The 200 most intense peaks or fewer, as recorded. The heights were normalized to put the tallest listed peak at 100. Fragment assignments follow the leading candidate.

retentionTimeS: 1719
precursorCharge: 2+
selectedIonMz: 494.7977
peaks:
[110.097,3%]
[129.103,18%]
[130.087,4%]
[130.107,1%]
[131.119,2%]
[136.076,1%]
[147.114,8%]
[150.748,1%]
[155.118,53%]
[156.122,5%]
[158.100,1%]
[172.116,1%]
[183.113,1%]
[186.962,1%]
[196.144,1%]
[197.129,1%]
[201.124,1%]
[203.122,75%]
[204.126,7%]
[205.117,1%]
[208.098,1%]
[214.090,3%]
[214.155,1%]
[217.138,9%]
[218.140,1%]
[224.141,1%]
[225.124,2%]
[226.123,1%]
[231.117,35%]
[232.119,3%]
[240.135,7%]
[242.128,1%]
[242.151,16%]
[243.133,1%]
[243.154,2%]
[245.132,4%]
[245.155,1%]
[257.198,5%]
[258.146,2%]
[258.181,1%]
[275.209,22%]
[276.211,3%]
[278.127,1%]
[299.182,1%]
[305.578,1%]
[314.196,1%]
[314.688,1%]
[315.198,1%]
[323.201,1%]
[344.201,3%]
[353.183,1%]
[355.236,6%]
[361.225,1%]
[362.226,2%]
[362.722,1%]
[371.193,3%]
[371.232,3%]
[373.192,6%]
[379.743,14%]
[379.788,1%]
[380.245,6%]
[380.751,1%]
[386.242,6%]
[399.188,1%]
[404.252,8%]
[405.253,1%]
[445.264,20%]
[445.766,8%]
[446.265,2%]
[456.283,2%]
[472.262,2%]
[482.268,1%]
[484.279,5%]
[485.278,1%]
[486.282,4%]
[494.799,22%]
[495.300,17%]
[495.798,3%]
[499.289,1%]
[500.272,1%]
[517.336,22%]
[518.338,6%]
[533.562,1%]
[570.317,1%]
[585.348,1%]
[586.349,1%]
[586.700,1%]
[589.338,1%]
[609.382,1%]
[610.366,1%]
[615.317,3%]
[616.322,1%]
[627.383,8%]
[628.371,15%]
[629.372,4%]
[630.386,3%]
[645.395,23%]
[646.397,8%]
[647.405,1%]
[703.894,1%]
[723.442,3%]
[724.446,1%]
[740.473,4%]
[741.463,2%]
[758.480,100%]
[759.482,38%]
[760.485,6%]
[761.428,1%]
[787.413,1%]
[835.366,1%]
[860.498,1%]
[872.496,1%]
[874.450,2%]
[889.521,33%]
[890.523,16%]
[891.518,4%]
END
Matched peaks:
129.103 → y1-H2O
130.087 → y1-NH3
130.107 → y1-H2O 13C
147.114 → y1
203.122 → a2
204.126 → a2 13C
214.155 → internal LQ-CO
217.138 → internal ML-CO
218.140 → internal ML-CO 13C
225.124 → internal LE-H2O
231.117 → b2
232.119 → b2 13C
240.135 → internal EK-H2O
242.151 → internal LQ
243.133 → internal LE
243.154 → internal LQ 13C
245.132 → internal ML
257.198 → y2-H2O
258.146 → internal EK
258.181 → y2-NH3
275.209 → y2
276.211 → y2 13C
314.196 → y5-H2O++
314.688 → y5-NH3++
323.201 → y5++
344.201 → b3
353.183 → internal QLE-H2O
355.236 → internal LQL
371.193 → internal QLE
371.232 → y6-NH3++
373.192 → internal MLQ
379.743 → y6++
380.245 → y6++ 13C
386.242 → y3-H2O
404.252 → y3
405.253 → y3 13C
445.264 → y7++
445.766 → y7++ 13C
446.265 → y7++ 13C2
472.262 → b4
484.279 → internal LQLE
485.278 → internal LQLE 13C
486.282 → parent-NH3++
494.799 → parent++
495.300 → parent++ 13C
495.798 → parent++ 13C2
499.289 → internal QLEK
517.336 → y4
518.338 → y4 13C
585.348 → b5
627.383 → y5-H2O
628.371 → y5-NH3
629.372 → y5-NH3 13C
645.395 → y5
646.397 → y5 13C
647.405 → y5 13C2
740.473 → y6-H2O
758.480 → y6
759.482 → y6 13C
760.485 → y6 13C2
872.496 → y7-NH3
889.521 → y7
890.523 → y7 13C
891.518 → y7 13C2
Peptide matches:
- VMLQLEKK	confident, 99%
Mods: none; Formula: C44H81N11O12S; Calculated monoisotopic mass: 987.5787 Da; Intensity explained: 86%; Bond coverage: 7 of 7; From protein: Inositol polyphosphate-5-phosphatase A (INPP5A, Q14642); Residues: 277-284; Measured neutral mass: 987.581 Da

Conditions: Material from Homo sapiens was analysed. The peptides result from digestion with trypsin. Fragmentation method: HCD.